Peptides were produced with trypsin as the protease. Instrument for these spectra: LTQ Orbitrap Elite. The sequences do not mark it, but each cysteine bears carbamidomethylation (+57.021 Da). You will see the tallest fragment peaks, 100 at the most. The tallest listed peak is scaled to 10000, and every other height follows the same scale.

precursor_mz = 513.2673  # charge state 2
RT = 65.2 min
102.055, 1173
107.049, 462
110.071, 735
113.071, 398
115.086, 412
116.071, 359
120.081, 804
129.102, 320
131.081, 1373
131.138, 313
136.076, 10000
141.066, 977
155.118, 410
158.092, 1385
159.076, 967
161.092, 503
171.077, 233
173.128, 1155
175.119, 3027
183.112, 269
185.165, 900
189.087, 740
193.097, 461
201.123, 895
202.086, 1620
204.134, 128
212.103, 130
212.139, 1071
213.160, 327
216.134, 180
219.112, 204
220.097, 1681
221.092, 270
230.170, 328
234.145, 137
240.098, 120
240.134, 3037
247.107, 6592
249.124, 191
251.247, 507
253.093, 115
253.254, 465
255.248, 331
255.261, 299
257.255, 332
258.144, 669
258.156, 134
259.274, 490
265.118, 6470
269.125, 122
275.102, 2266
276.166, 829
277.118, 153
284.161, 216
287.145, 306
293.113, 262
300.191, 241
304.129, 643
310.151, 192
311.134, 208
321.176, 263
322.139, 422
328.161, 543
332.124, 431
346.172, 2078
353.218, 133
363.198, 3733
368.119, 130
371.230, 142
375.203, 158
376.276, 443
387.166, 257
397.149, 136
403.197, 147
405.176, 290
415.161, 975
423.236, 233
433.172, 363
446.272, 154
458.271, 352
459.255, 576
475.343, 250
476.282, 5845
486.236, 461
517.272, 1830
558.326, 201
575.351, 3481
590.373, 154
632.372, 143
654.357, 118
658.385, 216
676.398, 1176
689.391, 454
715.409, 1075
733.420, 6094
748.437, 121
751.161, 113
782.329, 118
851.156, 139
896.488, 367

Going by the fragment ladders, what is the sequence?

The 2+ precursor ion, m/z 513.2673, has neutral mass 1024.520 Da.

y series, reading in from the C-terminus, initial value water plus a proton (19.018):
y1 175.119: +156.101 = R
y2 276.166: +101.047 = T
y3 363.198: +87.032 = S
y4 476.282: +113.084 = L/I
y5 575.351: +99.069 = V
y6 676.398: +101.047 = T
y7 733.420: +57.022 = G
y8 896.488: +163.068 = Y
Between the last y ion and the whole peptide (MH+): 129.04 = E

Peptide matched to the spectrum: EYGTVISTR, computed mass 1024.519 Da. The masses do not tell L from I, so that choice is not read from the ladders.

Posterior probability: 99%
Peak assignments: 175.119 y1+ | 276.166 y2+ | 363.198 y3+ | 476.282 y4+ | 575.351 y5+ | 676.398 y6+ | 733.420 y7+ | 896.488 y8+ | 293.113 b2+ | 158.092 y1-NH3+ | 258.156 y2-H2O+ | 346.172 y3-NH3+ | 458.271 y4-H2O+ | 459.255 y4-NH3+ | 558.326 y5-NH3+ | 658.385 y6-H2O+ | 715.409 y7-H2O+ | 275.102 b2-H2O+ | 332.124 b3-H2O+ | 433.172 b4-H2O+ | 102.055 a1+ | 265.118 a2+ | 322.139 a3+ | 131.081 internal GT-CO | 141.066 internal GT-H2O | 159.076 internal GT | 161.092 internal ST-CO | 171.077 internal ST-H2O | 173.128 internal TV-CO | 183.112 internal TV-H2O | 185.165 internal VI-CO | 189.087 internal ST | 193.097 internal YG-CO | 201.123 internal TV | 213.160 internal VI | 221.092 internal YG | 240.134 internal GTV-H2O | 258.144 internal GTV | 300.191 internal VIS | 371.230 internal GTVI | 136.076 immonium Y